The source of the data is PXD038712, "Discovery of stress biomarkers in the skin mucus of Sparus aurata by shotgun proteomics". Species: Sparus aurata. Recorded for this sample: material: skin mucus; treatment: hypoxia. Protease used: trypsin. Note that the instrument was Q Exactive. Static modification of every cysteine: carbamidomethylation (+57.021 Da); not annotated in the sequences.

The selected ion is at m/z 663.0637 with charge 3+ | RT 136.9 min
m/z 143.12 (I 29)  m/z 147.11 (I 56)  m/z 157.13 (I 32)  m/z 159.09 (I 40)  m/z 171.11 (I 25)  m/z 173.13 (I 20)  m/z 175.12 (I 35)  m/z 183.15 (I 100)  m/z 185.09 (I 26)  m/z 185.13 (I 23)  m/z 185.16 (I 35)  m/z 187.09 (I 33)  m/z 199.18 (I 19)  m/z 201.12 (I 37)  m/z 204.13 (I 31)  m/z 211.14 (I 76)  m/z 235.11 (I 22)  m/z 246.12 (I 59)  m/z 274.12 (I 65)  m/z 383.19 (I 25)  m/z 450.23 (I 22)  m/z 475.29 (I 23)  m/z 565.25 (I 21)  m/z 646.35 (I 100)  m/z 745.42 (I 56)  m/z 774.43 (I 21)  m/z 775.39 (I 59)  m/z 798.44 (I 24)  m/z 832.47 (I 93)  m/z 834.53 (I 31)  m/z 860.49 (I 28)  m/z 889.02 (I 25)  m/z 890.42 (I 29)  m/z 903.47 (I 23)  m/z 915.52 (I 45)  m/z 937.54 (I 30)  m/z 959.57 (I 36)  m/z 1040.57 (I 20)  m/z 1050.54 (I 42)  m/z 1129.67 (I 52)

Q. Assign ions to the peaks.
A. {"int LG-CO": 143.12, "y1": 147.11, "int LG": 171.11, "a2": 183.15, "y2": 204.13, "b2": 211.14, "int PGEV": 383.19, "y7": 646.35, "y8": 745.42, "y17²⁺": 832.47, "b8": 860.49, "y18²⁺": 889.02, "y10": 915.52, "y19²⁺": 937.54, "b9": 959.57, "b11": 1129.67}

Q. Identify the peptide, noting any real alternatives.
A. LPIPRPGEVLGLVGTNGIGK
Confidence: 98%
Probably co-isolated: AIAELGIYPAVDPLDSTSR, 3+, precursor 663.35. Ions: y1 175.12, b2 185.13, y4 450.23, y5 565.25, y7 775.39, y8 890.42